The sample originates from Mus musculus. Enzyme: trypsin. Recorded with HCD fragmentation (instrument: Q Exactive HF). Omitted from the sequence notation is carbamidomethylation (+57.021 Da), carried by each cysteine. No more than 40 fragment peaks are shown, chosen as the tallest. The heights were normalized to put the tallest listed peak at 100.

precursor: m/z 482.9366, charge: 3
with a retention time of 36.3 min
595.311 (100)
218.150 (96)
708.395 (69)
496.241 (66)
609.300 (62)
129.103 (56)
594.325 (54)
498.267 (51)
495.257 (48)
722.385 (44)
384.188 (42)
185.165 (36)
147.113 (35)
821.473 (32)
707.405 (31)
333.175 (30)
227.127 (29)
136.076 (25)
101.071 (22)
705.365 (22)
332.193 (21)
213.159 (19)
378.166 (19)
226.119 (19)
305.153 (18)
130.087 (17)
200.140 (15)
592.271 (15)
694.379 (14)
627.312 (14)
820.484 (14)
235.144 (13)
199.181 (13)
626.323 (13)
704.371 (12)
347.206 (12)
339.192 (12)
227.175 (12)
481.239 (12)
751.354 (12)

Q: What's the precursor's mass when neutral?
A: 1445.788 Da, from (m/z − 1.00728) × 3.

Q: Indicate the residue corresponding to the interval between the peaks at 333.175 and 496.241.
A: Taking the difference yields 163.066, in agreement with tyrosine (Y), residue mass 163.063.

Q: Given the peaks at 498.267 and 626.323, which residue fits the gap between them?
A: The peaks are 128.056 apart, matching glutamine (Q) with residue mass 128.059.

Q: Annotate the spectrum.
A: 147.113 -> y1; 218.150 -> y2; 333.175 -> y3; 496.241 -> y4; 595.311 -> y5; 708.395 -> y6; 821.473 -> y7; 498.267 -> b5; 626.323 -> b6; 129.103 -> y1-18; 130.087 -> y1-17; 200.140 -> y2-18; 384.188 -> b4-17; 481.239 -> b5-17; 609.300 -> b6-17; 305.153 -> b6-17^2; 722.385 -> b7-17; 101.071 -> a1; 185.165 -> int LV-28; 199.181 -> int LL-28; 213.159 -> int LV; 226.119 -> int PQ; 227.175 -> int LL; 378.166 -> int VYD; 136.076 -> immonium Y

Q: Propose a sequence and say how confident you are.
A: QGKSPQLLVYDAK
Estimated probability: 99%